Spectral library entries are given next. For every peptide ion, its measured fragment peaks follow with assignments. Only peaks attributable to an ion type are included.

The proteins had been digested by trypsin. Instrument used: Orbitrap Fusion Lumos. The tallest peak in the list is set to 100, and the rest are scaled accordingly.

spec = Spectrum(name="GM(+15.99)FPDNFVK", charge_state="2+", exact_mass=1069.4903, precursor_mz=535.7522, mz_array=np.array([120.081, 129.102, 130.086, 141.066, 147.113, 205.064, 246.181, 288.134, 327.129, 352.133, 360.192, 474.199, 507.292, 573.267, 719.371, 848.424, 866.439]), intensity_array=np.array([22, 13, 9, 16, 19, 65, 5, 10, 13, 6, 11, 33, 17, 10, 100, 9, 68]), annotation=["immonium F", "y1-H2O", "y1-NH3", "b2-CH4SO", "y1", "b2", "y2", "b3-CH4SO", "internal PDN", "b3", "y6++", "internal FPDN", "y4", "internal PDNFV", "y6", "y7-H2O", "y7"])
ID confidence: 99%

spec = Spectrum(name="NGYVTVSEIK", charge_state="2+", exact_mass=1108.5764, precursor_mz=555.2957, mz_array=np.array([129.102, 136.076, 144.077, 147.113, 172.072, 173.128, 193.097, 201.123, 217.082, 221.092, 260.197, 307.139, 317.123, 318.107, 335.135, 371.230, 389.239, 417.197, 476.271, 575.340, 676.387, 757.446, 775.455, 938.518, 995.541]), intensity_array=np.array([5, 71, 16, 10, 38, 4, 6, 7, 5, 4, 22, 4, 7, 14, 73, 5, 5, 12, 34, 23, 100, 7, 95, 19, 11]), annotation=["y1-H2O", "immonium Y", "a2", "y1", "b2", "internal VT-CO", "internal GY-CO", "internal VT", "internal SE", "internal GY", "y2", "a3", "b3-H2O", "b3-NH3", "b3", "y3-H2O", "y3", "internal TVSE", "y4", "y5", "y6", "y7-H2O", "y7", "y8", "y9"])
ID confidence: 99%